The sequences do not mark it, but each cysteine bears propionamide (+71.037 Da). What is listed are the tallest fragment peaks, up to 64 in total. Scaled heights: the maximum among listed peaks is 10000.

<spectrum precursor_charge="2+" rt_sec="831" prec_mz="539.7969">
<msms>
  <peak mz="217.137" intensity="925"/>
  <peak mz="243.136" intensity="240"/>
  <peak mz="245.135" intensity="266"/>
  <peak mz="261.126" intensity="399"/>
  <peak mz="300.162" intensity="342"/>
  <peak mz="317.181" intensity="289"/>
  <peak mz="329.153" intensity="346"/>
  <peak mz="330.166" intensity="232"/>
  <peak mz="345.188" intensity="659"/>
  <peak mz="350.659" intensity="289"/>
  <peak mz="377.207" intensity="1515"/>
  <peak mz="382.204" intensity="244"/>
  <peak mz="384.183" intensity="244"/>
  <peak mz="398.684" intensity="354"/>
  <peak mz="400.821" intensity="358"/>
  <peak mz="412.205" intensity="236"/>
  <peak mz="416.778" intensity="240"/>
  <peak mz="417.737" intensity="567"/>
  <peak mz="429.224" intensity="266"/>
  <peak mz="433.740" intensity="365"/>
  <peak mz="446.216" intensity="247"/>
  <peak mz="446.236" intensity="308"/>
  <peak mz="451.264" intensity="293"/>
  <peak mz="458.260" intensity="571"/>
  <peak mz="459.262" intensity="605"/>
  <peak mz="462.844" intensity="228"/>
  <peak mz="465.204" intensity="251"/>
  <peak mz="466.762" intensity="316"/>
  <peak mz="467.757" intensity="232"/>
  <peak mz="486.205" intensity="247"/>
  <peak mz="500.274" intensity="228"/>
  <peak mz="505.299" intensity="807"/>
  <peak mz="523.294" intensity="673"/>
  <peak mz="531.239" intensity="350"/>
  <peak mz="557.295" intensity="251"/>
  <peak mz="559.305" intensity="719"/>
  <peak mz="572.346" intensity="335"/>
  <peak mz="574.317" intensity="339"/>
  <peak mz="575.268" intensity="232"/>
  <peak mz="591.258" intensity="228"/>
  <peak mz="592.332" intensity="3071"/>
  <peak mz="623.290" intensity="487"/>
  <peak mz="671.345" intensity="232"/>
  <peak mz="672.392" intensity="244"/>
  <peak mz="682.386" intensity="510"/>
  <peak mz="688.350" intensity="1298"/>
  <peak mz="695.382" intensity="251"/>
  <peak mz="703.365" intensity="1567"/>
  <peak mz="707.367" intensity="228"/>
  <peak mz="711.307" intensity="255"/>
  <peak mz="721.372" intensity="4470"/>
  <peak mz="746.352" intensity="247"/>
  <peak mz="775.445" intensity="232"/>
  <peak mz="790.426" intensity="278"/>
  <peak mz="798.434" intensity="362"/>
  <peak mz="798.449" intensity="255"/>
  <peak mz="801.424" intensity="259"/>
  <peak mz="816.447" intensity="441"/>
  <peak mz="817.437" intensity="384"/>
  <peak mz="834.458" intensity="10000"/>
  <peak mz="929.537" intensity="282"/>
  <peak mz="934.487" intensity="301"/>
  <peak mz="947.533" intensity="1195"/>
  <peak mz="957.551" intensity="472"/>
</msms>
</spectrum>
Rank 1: MILESKTEK (0.99)
Chemical formula: C46H83N11O16S
Monoisotopic mass: 1077.5740 Da
Precursor mass error: +4.9 ppm
Matched intensity: 63%
Source protein: Versican core protein (VCAN, P13611)
Protein positions: 525-533
Observed mass: 1077.579 Da
What each peak is:
m/z 217.137: a2
m/z 243.136: internal LE
m/z 245.135: b2
m/z 317.181: internal SKT
m/z 330.166: internal LES
m/z 377.207: y3
m/z 417.737: y7++
m/z 458.260: internal LESK
m/z 505.299: y4
m/z 574.317: y5-H2O
m/z 592.332: y5
m/z 703.365: y6-H2O
m/z 721.372: y6
m/z 816.447: y7-H2O
m/z 817.437: y7-NH3
m/z 834.458: y7
m/z 929.537: y8-H2O
m/z 947.533: y8

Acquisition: Organism(s): Homo sapiens. Sample details: material: cerebral cortex; clinical group: Alzheimer disease; extract: sarkosyl-insoluble fraction. The digest was prepared with trypsin. Data were collected on timsTOF Pro.